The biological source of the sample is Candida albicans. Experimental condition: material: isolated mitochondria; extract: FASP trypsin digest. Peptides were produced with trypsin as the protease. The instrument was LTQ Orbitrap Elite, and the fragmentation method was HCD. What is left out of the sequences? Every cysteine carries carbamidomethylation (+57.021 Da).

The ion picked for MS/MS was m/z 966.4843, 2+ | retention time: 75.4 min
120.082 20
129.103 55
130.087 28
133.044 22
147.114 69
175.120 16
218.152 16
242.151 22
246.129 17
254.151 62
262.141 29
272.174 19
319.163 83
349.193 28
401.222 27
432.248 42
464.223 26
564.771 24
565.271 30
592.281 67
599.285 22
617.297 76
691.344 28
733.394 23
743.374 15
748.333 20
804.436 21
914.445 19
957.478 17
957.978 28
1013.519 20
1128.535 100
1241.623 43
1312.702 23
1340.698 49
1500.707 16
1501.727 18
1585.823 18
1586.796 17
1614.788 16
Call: RTEELNGNVDIVCIGDK (prob. 0.99)
Precursor mass error: +6.3 ppm | Cleavages seen: 10 of 16 | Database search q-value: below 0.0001 | Protein match: ATP synthase subunit gamma (ATP3, A0A1D8PRY3) | Organism: Candida albicans | Precursor neutral mass: 1930.954 Da | Stretches of unproven order: R1-N6, G7-N8
Annotation: 147.11 = y1 +K, 262.14 = y2 +D, 319.16 = y3 +G, 432.25 = y4 +I, 592.28 = y5 +C, 691.34 = y6 +V, 804.44 = y7 +I, 743.37 = b6, 914.45 = b8 +GN, 1013.52 = b9 +V, 1128.54 = b10 +D, 564.77 = b10²⁺, 1241.62 = b11 +I, 1340.70 = b12 +V, 1500.71 = b13 +C, 129.10 = y1-H2O, 130.09 = y1-NH3, 1312.70 = a12, 957.48 = p-H2O²⁺, 957.98 = p-NH3²⁺, 133.04 = immonium C(cam), 565.27 = b10²⁺ isotope